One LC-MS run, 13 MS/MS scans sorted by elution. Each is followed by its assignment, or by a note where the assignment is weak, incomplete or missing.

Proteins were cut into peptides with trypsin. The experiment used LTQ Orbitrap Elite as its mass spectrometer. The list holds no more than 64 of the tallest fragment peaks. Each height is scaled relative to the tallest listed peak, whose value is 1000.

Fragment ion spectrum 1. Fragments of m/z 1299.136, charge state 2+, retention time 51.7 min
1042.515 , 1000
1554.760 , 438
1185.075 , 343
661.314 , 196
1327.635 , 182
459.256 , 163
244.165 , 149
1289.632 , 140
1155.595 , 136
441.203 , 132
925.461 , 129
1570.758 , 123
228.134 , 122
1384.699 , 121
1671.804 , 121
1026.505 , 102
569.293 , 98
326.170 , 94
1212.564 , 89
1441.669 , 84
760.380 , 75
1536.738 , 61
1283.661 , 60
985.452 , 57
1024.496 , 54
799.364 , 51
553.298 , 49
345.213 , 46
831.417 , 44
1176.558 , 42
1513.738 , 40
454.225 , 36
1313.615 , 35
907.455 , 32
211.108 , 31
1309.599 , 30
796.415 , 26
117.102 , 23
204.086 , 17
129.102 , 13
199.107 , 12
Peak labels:
mz,ion
129.102,y1-H2O
199.107,TP internal
211.108,b2-NH3
228.134,b2
244.165,y2
326.170,PEV internal
345.213,y3
454.225,b4
459.256,y4
553.298,b5
569.293,PEVDK internal
661.314,y6
760.380,y7
796.415,b7
831.417,y8
907.455,b8-H2O
925.461,b8
1024.496,y10-H2O
1026.505,b9
1042.515,y10
1155.595,y11
1176.558,y22-NH3^2
1185.075,y22^2
1212.564,b11
1283.661,y12
1289.632,prec-H2O^2
1313.615,b12
1384.699,y13
1441.669,b13
1513.738,y14
1536.738,b14-H2O
1554.760,b14
1570.758,y15
1671.804,y16
Sequences that fit:
#1 VQPEVDKETGETQIPNAVSDNTPK via the M+1 peak (confident)
Modifications: none
Molecular formula: C109H178N30O43
Backbone bonds with an ion: 17 of 23

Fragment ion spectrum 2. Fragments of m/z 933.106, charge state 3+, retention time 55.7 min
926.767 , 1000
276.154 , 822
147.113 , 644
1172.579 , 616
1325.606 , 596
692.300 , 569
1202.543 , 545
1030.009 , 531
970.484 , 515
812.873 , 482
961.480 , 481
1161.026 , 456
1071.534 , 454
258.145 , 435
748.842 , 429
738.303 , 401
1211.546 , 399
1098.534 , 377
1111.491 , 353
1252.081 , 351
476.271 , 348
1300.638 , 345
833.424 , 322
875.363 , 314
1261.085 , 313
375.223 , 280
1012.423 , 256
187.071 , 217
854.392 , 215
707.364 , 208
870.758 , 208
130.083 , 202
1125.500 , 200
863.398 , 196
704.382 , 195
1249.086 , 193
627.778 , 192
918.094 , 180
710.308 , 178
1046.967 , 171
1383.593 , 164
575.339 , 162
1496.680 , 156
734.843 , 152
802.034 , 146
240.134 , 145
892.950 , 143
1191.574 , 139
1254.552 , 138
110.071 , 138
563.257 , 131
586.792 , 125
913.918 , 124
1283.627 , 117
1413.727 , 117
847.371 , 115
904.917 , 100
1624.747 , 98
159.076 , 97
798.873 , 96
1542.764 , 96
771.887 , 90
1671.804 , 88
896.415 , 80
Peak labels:
mz,ion
110.071,imm(H)
147.113,y1
159.076,a2
187.071,b2
258.145,y2-H2O
276.154,y2
375.223,y3
476.271,y4
563.257,b10^2
575.339,y5
586.792,y10^2
627.778,b11^2
692.300,b12^2
704.382,y6
707.364,y12^2
710.308,a7
738.303,b7
748.842,b13^2
771.887,y13^2
812.873,b14^2
833.424,y7
847.371,a8
854.392,b15-H2O^2
863.398,b15^2
870.758,y22^3
875.363,b8
892.950,y15^2
904.917,b16-H2O^2
913.918,b16^2
926.767,prec-H2O^3
961.480,y16^2
970.484,y8
1012.423,b9
1030.009,y17^2
1046.967,b18^2
1071.534,y9
1098.534,y18^2
1111.491,b19^2
1125.500,b10
1161.026,b20^2
1172.579,y10
1191.574,y20^2
1202.543,b21-H2O^2
1211.546,b21^2
1249.086,y21^2
1252.081,b22-H2O^2
1254.552,b11
1261.085,b22^2
1300.638,y11
1325.606,b23^2
1383.593,b12
1413.727,y12
1496.680,b13
1542.764,y13
1624.747,b14
1671.804,y14
Sequences that fit:
#1 GELDDAHHHIEELQTTHEEVTVEK via the M+1 peak (confident)
Modifications: none
Molecular formula: C118H182N34O45
Backbone bonds with an ion: 21 of 23

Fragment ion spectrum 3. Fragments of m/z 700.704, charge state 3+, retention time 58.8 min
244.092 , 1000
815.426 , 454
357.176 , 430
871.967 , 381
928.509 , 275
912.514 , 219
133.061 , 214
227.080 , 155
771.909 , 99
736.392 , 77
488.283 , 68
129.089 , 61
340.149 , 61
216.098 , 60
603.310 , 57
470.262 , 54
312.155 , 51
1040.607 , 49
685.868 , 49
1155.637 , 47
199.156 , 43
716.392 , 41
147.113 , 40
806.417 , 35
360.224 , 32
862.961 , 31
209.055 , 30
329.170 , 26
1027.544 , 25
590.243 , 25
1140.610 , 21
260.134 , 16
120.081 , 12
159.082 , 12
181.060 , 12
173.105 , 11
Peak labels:
mz,ion
147.113,y1
216.098,a2
244.092,b2
340.149,b3-NH3
357.176,b3
360.224,y3
470.262,b4
488.283,y4
603.310,y5
685.868,y12^2
716.392,y6
736.392,y13^2
771.909,y14^2
806.417,b15^2
815.426,y15^2
862.961,y16-H2O^2
871.967,y16^2
912.514,y8
928.509,y17^2
1040.607,y9
1155.637,y10
Sequences that fit:
#1 DQLLSATSQDKPVIDQNVK via the M+1 peak (confident)
Modifications: none
Molecular formula: C89H151N25O33
Backbone bonds with an ion: 14 of 18

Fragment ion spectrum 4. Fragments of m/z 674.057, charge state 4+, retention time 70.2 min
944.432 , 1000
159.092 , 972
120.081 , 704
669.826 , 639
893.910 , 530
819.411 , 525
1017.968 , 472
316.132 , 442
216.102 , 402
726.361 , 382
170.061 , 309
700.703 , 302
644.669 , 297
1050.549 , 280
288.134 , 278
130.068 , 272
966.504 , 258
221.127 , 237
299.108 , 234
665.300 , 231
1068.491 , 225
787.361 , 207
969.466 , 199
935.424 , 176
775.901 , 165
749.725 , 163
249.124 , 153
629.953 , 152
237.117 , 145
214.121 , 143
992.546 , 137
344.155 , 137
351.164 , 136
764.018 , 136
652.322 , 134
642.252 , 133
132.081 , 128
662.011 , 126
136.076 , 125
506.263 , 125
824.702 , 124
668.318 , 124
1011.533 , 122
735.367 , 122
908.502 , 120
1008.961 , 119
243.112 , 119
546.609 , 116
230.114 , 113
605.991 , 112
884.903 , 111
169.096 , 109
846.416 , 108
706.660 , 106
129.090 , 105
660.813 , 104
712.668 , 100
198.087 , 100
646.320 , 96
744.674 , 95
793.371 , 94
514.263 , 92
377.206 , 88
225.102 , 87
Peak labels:
mz,ion
120.081,imm(F)
130.068,y2-NH3^2
159.092,imm(W)
249.124,y4-NH3^2
288.134,a2
316.132,b2
344.155,AGNT internal
377.206,y3
514.263,y4
546.609,y14^3
629.953,y16^3
642.252,b6-NH3
660.813,y11-H2O^2
669.826,y11^2
712.668,y18^3
726.361,y12^2
775.901,y13^2
793.371,y21^3
819.411,y14^2
884.903,y15-H2O^2
893.910,y15^2
935.424,y16-H2O^2
944.432,y16^2
1008.961,y17-H2O^2
1017.968,y17^2
1068.491,y18^2
Sequences that fit:
#1 WEAGNTFTC(+45.99)SVLHEGLHNHHTEK (confident)
Modifications: methylthio (MMTS) blocking on C9
Molecular formula: C116H169N35O36S2
Backbone bonds with an ion: 11 of 22

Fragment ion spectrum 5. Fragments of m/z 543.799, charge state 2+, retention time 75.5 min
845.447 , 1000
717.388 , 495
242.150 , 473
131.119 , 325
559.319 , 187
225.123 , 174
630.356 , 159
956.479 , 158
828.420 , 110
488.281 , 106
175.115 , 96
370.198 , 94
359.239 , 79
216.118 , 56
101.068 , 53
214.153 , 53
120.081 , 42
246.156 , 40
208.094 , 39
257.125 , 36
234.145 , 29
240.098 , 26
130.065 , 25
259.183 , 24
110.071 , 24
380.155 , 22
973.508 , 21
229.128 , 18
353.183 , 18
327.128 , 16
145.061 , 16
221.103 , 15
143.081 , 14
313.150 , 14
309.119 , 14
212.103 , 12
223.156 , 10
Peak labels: -
Sequences that fit: none found

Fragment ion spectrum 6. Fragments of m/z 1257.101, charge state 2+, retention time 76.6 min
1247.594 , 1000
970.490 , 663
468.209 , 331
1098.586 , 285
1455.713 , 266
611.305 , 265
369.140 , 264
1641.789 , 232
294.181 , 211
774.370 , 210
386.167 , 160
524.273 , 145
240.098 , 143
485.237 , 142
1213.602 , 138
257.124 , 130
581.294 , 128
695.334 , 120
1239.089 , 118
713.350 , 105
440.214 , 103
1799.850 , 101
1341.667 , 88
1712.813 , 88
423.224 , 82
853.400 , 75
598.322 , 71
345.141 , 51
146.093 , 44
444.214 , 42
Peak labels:
mz,ion
294.181,y2
345.141,b3
423.224,y3
444.214,b4
524.273,y4
1247.594,prec-H2O^2
Sequences that fit:
#1 SQEVLDSAWNQDKPVYQTEFK via the M+1 peak (probable)
Modifications: none
Molecular formula: C112H166N28O38
Backbone bonds with an ion: 5 of 20

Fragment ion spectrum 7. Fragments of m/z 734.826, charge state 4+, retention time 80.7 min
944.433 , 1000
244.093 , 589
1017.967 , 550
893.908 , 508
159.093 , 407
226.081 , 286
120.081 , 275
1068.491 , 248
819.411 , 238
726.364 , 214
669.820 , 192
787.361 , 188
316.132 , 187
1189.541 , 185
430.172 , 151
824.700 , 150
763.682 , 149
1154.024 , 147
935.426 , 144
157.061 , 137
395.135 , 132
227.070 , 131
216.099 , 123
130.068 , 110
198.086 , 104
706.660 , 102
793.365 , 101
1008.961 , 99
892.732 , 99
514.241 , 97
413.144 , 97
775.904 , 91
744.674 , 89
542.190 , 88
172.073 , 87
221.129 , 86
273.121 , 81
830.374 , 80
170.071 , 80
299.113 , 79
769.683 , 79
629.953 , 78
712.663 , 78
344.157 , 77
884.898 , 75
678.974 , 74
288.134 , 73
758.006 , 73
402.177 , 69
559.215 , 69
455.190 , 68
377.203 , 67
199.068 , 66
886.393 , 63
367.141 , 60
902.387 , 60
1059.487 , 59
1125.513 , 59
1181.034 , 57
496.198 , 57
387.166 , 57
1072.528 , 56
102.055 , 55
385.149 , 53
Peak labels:
mz,ion
102.055,a1
120.081,imm(F)
130.068,y2-NH3^2
159.093,imm(W)
172.073,GN internal
216.099,a2
226.081,b2-H2O
244.093,b2
273.121,GNT internal
344.157,AGNT internal
377.203,y3
387.166,WEA internal
402.177,a3
413.144,b3-NH3
430.172,b3
542.190,b4-NH3
559.215,b4
629.953,y16^3
669.820,y11^2
678.974,y17^3
712.663,y18^3
726.364,y12^2
769.683,y20^3
793.365,y21^3
819.411,y14^2
884.898,y15-H2O^2
893.908,y15^2
935.426,y16-H2O^2
944.433,y16^2
1008.961,y17-H2O^2
1017.967,y17^2
1059.487,y18-H2O^2
1068.491,y18^2
1072.528,y9
1125.513,y19^2
1154.024,y20^2
1181.034,y21-NH3^2
1189.541,y21^2
Sequences that fit:
#1 (+42.01)-SNWEAGNTFTC(+45.99)SVLHEGLHNHHTEK (likely)

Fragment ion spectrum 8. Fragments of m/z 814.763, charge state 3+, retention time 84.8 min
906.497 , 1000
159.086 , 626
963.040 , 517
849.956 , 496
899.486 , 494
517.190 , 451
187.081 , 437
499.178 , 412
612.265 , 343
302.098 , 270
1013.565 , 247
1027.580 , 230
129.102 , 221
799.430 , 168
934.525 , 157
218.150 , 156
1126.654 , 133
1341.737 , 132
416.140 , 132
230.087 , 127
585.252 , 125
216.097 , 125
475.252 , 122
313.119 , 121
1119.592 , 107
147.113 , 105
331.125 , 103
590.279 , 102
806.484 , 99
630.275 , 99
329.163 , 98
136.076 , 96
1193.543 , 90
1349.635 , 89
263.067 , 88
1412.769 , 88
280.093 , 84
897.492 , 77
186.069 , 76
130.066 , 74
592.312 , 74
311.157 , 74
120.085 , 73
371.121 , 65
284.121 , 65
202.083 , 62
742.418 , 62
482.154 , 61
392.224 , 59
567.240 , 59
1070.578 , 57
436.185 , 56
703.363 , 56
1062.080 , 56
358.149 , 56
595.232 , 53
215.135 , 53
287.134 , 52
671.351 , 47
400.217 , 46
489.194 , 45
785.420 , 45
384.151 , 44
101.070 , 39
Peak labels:
mz,ion
101.070,imm(Q)
129.102,y1-H2O
147.113,y1
216.097,NT internal
218.150,y2
287.134,TNA internal
302.098,b3
331.125,DNT internal
400.217,LTNA internal
416.140,b4
475.252,y4
489.194,a5
499.178,b5-H2O
517.190,b5
590.279,y5
612.265,b6-H2O
630.275,b6
703.363,y6
742.418,y14^2
799.430,y15^2
849.956,y16^2
897.492,y17-H2O^2
899.486,y8
906.497,y17^2
963.040,y18^2
1013.565,y19^2
1027.580,y9
1062.080,y20-NH3^2
1070.578,y20^2
1119.592,y21-NH3^2
1126.654,y10
1341.737,y12
1412.769,y13
Sequences that fit:
#1 DADNTLLTNAASQVKPVIDQEAK via the M+1 peak (probable)
Modifications: none
Molecular formula: C103H173N29O39
Backbone bonds with an ion: 17 of 22

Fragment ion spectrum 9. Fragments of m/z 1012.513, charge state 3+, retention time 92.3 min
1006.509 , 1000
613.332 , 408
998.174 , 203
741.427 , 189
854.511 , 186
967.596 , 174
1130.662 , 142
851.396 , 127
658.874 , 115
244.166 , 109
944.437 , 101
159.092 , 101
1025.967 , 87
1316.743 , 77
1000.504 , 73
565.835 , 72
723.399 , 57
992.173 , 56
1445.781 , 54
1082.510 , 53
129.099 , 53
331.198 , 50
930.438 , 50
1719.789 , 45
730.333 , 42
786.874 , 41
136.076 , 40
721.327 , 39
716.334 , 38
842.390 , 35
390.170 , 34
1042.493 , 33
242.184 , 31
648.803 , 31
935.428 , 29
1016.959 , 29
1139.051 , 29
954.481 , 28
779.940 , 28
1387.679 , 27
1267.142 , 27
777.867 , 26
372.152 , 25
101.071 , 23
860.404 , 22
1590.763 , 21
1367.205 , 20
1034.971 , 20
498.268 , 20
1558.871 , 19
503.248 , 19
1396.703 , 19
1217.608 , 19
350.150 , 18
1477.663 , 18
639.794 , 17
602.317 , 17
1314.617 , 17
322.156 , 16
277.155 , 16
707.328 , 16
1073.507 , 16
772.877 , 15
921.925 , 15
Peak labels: -
Sequences that fit: unassigned

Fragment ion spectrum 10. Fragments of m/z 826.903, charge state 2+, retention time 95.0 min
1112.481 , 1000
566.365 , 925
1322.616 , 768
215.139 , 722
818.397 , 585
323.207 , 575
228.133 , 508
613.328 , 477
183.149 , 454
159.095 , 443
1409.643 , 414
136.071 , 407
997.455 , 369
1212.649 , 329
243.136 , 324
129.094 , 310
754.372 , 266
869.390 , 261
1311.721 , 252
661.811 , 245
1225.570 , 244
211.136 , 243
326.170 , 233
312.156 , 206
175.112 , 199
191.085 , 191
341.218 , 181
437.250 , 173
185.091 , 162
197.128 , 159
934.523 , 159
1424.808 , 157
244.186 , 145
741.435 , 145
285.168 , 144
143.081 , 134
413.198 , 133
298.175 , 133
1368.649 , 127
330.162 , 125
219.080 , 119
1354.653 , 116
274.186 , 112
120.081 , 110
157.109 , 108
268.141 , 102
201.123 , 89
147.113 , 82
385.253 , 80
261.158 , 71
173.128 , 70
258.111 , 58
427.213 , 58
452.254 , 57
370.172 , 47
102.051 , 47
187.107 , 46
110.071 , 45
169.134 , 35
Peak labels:
mz,ion
157.109,y1-H2O
215.139,a2
243.136,b2
274.186,y2
298.175,ISP internal
312.156,b3-H2O
326.170,PID internal
330.162,b3
427.213,b4
437.250,y3
661.811,y10^2
754.372,y5
869.390,y6
997.455,y7
1112.481,y8
1225.570,y9
1322.616,y10
1409.643,y11
Sequences that fit:
#1 EISPIDQDWMYVR via the M+1 peak (probable)
Modifications: none
Molecular formula: C74H110N18O23S
Backbone bonds with an ion: 9 of 12

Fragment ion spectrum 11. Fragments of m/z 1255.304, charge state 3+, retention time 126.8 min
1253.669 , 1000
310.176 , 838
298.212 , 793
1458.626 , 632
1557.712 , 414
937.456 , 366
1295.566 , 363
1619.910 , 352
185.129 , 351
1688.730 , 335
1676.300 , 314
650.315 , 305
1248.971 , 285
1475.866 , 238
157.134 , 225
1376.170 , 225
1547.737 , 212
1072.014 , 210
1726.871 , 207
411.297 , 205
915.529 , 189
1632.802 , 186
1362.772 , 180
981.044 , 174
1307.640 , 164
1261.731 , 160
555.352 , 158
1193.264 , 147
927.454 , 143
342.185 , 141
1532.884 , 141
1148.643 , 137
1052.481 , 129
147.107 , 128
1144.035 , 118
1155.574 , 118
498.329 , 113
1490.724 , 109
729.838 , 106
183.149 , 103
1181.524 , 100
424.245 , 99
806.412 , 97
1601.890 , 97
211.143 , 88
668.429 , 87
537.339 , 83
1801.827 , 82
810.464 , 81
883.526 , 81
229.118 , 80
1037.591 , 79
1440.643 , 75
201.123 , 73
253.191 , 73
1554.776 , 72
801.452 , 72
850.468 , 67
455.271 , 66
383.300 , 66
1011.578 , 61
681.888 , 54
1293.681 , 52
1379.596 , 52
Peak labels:
mz,ion
157.134,a2
183.149,PI-CO internal
185.129,b2
201.123,IS internal
211.143,PI internal
298.212,b3
310.176,y2
342.185,PIM internal
383.300,a4
411.297,b4
455.271,PIMI internal
498.329,b5
537.339,b6-H2O
555.352,b6
650.315,y5
668.429,b7
681.888,b13^2
801.452,b16-H2O^2
806.412,y6
810.464,b16^2
850.468,b17-NH3^2
883.526,b9
915.529,b18^2
937.456,y7
981.044,b19^2
1011.578,b10
1037.591,b20^2
1052.481,y8
1072.014,y17^2
1144.035,y19^2
1148.643,b11
1155.574,y30^3
1181.524,y9
1193.264,y31^3
1248.971,prec-NH3^3
1261.731,b12
1295.566,y10
1307.640,y22^2
1362.772,b13
1376.170,y23^2
1440.643,y11-H2O
1458.626,y11
1475.866,b14
1490.724,y25^2
1532.884,b15
1547.737,y26^2
1557.712,y12
1601.890,b16-H2O
1619.910,b16
1632.802,y28^2
1676.300,y29^2
1688.730,y13
1726.871,b31^2
1801.827,y14
Sequences that fit:
#1 AIIISGLNTQHLTLGSPIMIMVYNEDMRPQDYK via the M+2 peak (confident)
Modifications: none
Molecular formula: C166H269N43O50S3
Backbone bonds with an ion: 27 of 32

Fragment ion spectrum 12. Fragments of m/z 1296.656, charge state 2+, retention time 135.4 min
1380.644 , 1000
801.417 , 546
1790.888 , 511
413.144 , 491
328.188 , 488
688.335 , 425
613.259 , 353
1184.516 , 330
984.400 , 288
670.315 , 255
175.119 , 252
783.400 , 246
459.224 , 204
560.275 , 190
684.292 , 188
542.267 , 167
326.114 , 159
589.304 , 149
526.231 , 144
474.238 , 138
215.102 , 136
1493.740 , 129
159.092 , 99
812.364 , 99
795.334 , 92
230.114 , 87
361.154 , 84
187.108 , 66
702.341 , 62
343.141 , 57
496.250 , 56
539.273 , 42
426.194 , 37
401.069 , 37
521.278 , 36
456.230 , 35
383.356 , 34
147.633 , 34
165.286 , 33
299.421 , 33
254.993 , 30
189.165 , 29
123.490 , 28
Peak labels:
mz,ion
175.119,y1
326.114,y2
413.144,y3
526.231,y4
613.259,y5
684.292,y6
795.334,y7-NH3
812.364,y7
984.400,y9
Sequences that fit:
#1 GVLM(+15.99)TQSPLSLPVRLGDQASISC(+47.98)R (unlikely)

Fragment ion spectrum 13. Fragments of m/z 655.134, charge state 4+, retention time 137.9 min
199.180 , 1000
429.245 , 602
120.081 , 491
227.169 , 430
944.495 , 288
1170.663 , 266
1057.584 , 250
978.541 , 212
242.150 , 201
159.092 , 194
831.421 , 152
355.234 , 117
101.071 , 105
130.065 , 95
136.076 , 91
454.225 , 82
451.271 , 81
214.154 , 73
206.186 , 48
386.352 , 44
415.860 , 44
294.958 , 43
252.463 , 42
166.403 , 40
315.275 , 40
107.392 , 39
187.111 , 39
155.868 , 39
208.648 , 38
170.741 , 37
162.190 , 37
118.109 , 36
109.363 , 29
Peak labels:
mz,ion
101.071,imm(Q)
120.081,imm(F)
136.076,imm(Y)
199.180,a2
214.154,IQ-CO internal
242.150,IQ internal
355.234,LIQ internal
451.271,y3
831.421,y6
944.495,y7
978.541,b8
1057.584,y8
1170.663,y9
Sequences that fit:
#1 LIANYKQFLIQLIILNHELYR via the M+2 peak (probable)
Modifications: none
Molecular formula: C125H199N31O30
Backbone bonds with an ion: 6 of 20